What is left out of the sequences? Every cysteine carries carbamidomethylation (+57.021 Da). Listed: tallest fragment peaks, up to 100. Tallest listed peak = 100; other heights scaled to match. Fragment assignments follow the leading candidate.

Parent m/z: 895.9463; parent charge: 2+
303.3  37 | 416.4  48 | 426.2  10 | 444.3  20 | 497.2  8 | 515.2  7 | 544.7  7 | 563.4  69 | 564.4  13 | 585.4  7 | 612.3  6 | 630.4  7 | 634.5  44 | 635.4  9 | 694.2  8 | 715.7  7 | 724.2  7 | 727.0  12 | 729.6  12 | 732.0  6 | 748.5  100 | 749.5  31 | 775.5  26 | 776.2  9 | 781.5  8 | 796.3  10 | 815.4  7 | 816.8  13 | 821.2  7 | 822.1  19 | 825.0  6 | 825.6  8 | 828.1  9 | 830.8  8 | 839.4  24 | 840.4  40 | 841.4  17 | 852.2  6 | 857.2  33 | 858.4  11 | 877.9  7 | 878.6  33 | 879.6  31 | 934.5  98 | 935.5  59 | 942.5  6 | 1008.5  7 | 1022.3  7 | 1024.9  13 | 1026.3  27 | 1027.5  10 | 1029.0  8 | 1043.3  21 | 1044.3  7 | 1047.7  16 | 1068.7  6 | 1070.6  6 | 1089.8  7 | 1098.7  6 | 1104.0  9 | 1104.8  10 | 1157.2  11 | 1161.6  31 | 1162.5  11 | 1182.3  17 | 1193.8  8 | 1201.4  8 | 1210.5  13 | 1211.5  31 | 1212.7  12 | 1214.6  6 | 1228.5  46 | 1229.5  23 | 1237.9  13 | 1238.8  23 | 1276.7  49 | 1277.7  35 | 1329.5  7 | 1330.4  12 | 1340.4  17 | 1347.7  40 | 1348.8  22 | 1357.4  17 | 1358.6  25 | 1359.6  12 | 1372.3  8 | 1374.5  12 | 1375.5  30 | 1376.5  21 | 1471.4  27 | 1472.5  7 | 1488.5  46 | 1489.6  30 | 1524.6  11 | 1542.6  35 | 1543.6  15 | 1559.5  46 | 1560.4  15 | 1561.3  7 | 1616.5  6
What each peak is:
y3 303.3
y4 416.4
y5 563.4
y6 634.5
y7 748.5
y8 934.5
y9 1047.7
y10 1161.6
y11 1276.7
y12 1347.7
y13++ 724.2
y14++ 781.5
b5 444.3
b6 515.2
b9 857.2
b10 1043.3
b12 1228.5
b13 1375.5
b14 1488.5
b5-H2O 426.2
b6-H2O 497.2
b7-H2O 612.3
b9-H2O 839.4
b10-NH3 1026.3
b12-H2O 1210.5
b13-NH3 1358.6
y5 13C 564.4
y6 13C 635.4
y7 13C 749.5
b9 13C 858.4
y8 13C 935.5
b10-NH3 13C 1027.5
b10 13C 1044.3
y10 13C 1162.5
b12 13C 1229.5
y11 13C 1277.7
y12 13C 1348.8
b13-NH3 13C 1359.6
b13 13C 1376.5
b14 13C 1489.6
Leading candidate: SAADVADNLWNAFLAGR
Chance of being right: 0.99
Formula: C79H119N23O25 | Theoretical neutral mass: 1789.8747 Da | Precursor error: +1.8 ppm | Explained intensity: 60% | Cleavages seen: 12 of 16

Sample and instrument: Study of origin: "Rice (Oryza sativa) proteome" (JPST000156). Taxonomy: Oryza sativa. Recorded for this sample: material: undifferentiated cultured cells; extract: tryptic digest. Proteolysis was carried out with trypsin. Acquired on LTQ Orbitrap. Expect fragment mass errors of up to 0.5 m/z.